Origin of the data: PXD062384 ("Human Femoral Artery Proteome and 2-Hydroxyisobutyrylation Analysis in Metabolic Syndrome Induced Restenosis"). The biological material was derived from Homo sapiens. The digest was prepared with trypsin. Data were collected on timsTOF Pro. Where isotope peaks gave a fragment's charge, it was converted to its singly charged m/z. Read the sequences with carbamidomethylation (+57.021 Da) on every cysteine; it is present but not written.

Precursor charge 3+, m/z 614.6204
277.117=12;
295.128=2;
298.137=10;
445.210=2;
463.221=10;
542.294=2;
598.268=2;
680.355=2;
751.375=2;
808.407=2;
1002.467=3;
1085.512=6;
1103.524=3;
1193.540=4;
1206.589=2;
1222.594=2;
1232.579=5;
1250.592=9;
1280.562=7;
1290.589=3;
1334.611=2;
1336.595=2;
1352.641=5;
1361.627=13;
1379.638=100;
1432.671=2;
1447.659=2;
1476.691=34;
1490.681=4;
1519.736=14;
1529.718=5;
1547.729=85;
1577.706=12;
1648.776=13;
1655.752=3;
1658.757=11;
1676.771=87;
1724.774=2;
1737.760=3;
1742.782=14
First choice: VSGQGLHEGHTFEPAEF, probability 99%
Chemical formula: C82H116N22O27; Calculated mass: 1840.8380 Da; Matched intensity: 87%; Cleavages seen: 10 of 16; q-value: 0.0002; From protein: Filamin-A (FLNA, P21333); Position in protein: 2052-2068; Species: Homo sapiens; Measured neutral mass: 1840.839 Da; Cleavage: one end was not made by the enzyme
Matched peaks:
m/z 277.117: y2-H2O
m/z 295.128: y2
m/z 445.210: y4-H2O
m/z 463.221: y4
m/z 542.294: b6
m/z 1002.467: b10
m/z 1085.512: b11-H2O
m/z 1103.524: b11
m/z 1222.594: a12
m/z 1232.579: b12-H2O
m/z 1250.592: b12
m/z 1361.627: b13-H2O
m/z 1379.638: b13
m/z 1476.691: b14
m/z 1519.736: a15
m/z 1529.718: b15-H2O
m/z 1547.729: b15
m/z 1648.776: a16
m/z 1655.752: y15
m/z 1658.757: b16-H2O
m/z 1676.771: b16
m/z 1724.774: y16-H2O
m/z 1742.782: y16